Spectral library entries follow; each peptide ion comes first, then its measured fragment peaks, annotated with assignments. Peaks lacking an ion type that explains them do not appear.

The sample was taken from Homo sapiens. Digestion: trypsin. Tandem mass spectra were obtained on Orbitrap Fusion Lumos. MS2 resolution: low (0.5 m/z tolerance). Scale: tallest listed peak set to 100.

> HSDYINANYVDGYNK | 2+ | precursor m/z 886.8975
129.19; 49% <y1-H2O> / 136.06; 100% <imm Y> / 147.15; 35% <y1> / 197.08; 14% <a2> / 225.20; 60% <b2> / 244.16; 21% <y2-NH3>
261.09; 46% <y2> / 322.22; 17% <b3-H2O> / 340.26; 44% <b3> / 475.29; 30% <a4> / 481.30; 55% <y4> / 482.39; 23% <y4 iso1>
503.34; 50% <b4> / 588.34; 18% <a5> / 596.33; 33% <y5> / 616.29; 32% <b5> / 695.39; 27% <y6> / 730.40; 20% <b6>
801.46; 20% <b7> / 878.23; 35% <precursor-H2O^2> / 915.46; 24% <b8> / 1043.57; 16% <y9> / 1078.61; 16% <b9> / 1157.56; 21% <y10>
Confidence: 0.99